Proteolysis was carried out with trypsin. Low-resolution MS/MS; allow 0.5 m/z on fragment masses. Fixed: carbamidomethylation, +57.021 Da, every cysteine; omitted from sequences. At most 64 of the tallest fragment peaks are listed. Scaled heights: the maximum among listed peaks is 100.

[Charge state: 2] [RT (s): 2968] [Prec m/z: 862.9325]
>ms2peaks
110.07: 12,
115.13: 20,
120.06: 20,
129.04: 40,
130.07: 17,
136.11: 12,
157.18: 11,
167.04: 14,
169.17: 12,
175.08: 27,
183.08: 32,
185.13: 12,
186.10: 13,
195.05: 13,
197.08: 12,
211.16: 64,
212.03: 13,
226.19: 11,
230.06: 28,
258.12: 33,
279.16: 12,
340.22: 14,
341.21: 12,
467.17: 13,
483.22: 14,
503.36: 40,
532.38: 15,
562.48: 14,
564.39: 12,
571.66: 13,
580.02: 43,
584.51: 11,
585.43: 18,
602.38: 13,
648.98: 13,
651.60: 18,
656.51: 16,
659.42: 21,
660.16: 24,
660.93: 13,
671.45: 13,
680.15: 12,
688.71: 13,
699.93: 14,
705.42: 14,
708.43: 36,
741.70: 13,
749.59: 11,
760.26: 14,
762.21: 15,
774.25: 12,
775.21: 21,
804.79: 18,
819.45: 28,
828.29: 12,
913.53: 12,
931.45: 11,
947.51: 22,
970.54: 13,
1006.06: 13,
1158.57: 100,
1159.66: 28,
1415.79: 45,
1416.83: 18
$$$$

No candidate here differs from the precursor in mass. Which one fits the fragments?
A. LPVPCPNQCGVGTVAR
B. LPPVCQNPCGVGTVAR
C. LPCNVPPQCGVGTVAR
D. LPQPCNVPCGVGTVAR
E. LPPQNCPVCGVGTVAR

A
Count of matched b and y ions: 12 for A, 9 for B, 9 for C, 6 for D and 6 for E.

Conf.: near certain, 99%
Fragment ions: 157.18 (y1-H2O+) | 175.08 (y1+) | 183.08 (a2+) | 211.16 (b2+) | 503.36 (y5+) | 580.02 (y11++) | 585.43 (y6-NH3+) | 602.38 (y6+) | 659.42 (y7+) | 708.43 (y13++) | 819.45 (y8+) | 947.51 (y9+) | 1158.57 (y11+) | 1159.66 (y11+ isotope) | 1415.79 (y13+) | 1416.83 (y13+ isotope)